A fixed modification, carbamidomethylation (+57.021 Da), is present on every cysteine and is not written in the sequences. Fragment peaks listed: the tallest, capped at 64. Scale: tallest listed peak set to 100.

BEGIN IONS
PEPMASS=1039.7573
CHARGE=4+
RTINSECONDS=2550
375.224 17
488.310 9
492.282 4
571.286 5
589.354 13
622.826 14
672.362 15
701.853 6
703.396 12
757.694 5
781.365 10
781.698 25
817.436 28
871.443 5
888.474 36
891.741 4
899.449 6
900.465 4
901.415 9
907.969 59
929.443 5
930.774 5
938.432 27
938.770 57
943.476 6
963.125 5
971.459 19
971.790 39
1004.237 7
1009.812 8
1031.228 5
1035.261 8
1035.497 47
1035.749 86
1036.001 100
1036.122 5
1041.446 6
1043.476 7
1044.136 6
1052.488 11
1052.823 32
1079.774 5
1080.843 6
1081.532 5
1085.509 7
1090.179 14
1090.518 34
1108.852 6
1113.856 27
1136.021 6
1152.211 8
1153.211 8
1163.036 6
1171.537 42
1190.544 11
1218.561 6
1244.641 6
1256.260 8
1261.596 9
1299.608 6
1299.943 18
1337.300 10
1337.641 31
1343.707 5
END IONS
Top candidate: TLRPYDDKGNLEYYQNNWAPM(ox)NIVNELANNTLDIK
Estimated probability: 90%
Mods: oxidation on M21; Theoretical neutral mass: 4155.0008 Da; Explained intensity: 85%; Backbone bonds with an ion: 14 of 34; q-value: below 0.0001; Precursor neutral mass: 4155.000 Da; Stretches of unproven order: T1-E12, Y13-W18, P20-I23, N25-E26
Ion assignments: 375.224 = y3, 488.310 = y4, 492.282 = y9-H2O^2+, 571.286 = internal PM(ox)NIV, 589.354 = y5, 622.826 = y11^2+, 672.362 = y12^2+, 701.853 = b12^2+, 703.396 = y6, 757.694 = b18^3+, 781.365 = b19^3+, 781.698 = b19^3+ isotope, 817.436 = y7, 871.443 = y8-NH3, 888.474 = y8, 899.449 = y16-NH3^2+, 907.969 = y16^2+, 938.432 = b23^3+, 938.770 = b23^3+ isotope, 943.476 = y17^2+, 971.459 = b24^3+, 971.790 = b24^3+ isotope, 1035.261 = precursor-H2O^4+, 1035.497 = precursor-NH3^4+, 1035.749 = precursor-NH3^4+ isotope, 1036.001 = precursor-NH3^4+ 2nd isotope, 1052.488 = b26^3+, 1052.823 = b26^3+ isotope, 1090.179 = b27^3+, 1090.518 = b27^3+ isotope, 1113.856 = b28^3+, 1136.021 = b18^2+, 1163.036 = b19-NH3^2+, 1171.537 = b19^2+, 1244.641 = y11, 1299.608 = b33^3+, 1299.943 = b33^3+ isotope, 1337.300 = b34^3+, 1337.641 = b34^3+ isotope, 1343.707 = y12

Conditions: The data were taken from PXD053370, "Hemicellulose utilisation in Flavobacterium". The biological source of the sample is Flavobacterium sp. F52. Enzymatic digestion was performed using trypsin. Instrument: Orbitrap Fusion.